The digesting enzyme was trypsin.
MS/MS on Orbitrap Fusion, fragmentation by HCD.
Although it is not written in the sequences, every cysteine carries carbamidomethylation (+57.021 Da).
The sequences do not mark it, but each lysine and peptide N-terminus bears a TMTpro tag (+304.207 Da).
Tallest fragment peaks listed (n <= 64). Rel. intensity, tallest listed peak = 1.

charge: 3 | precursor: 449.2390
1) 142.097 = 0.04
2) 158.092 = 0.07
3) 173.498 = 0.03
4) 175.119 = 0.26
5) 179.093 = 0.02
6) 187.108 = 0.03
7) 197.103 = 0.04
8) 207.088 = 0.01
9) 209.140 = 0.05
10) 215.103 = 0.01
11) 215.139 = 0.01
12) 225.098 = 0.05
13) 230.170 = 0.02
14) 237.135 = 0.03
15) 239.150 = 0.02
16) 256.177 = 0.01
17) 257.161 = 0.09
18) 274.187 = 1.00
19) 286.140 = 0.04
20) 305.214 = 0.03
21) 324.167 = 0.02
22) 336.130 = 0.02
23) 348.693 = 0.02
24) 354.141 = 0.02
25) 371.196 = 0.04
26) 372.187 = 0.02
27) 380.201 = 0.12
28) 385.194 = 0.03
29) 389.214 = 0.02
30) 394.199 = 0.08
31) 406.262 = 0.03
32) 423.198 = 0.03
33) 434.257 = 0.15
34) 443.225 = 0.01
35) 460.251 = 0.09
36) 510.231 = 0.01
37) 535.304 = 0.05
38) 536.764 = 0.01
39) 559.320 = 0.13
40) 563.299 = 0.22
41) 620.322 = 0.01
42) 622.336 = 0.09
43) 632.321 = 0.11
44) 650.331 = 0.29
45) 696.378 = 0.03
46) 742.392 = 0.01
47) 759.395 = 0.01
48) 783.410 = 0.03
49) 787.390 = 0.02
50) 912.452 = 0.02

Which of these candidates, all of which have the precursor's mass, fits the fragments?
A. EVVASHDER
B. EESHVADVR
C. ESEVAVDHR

Answer: B
Matched b and y ions: 3 for A, 15 for B and 6 for C.

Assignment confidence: almost certain, 99%
Fragment matches: 158.092 = y(1)-17, 175.119 = y(1), 187.108 = int. DV-28, 197.103 = int. SH-28, 207.088 = int. SH-18, 209.140 = int. HV-28, 215.103 = int. DV, 225.098 = int. SH, 237.135 = int. HV, 256.177 = y(2)-18, 257.161 = y(2)-17, 274.187 = y(2), 286.140 = int. VAD, 305.214 = tag ion, 324.167 = int. SHV, 336.130 = int. ESH-18, 348.693 = y(6)(2+), 354.141 = int. ESH, 372.187 = y(3)-17, 385.194 = b(4)-18(2+), 389.214 = y(3), 394.199 = b(4)(2+), 406.262 = a(1), 423.198 = int. HVAD, 434.257 = b(1), 443.225 = y(4)-17, 460.251 = y(4), 535.304 = a(2), 536.764 = b(7)(2+), 559.320 = y(5), 563.299 = b(2), 622.336 = a(3), 632.321 = b(3)-18, 650.331 = b(3), 696.378 = y(6), 759.395 = a(4), 783.410 = y(7), 787.390 = b(4), 912.452 = y(8)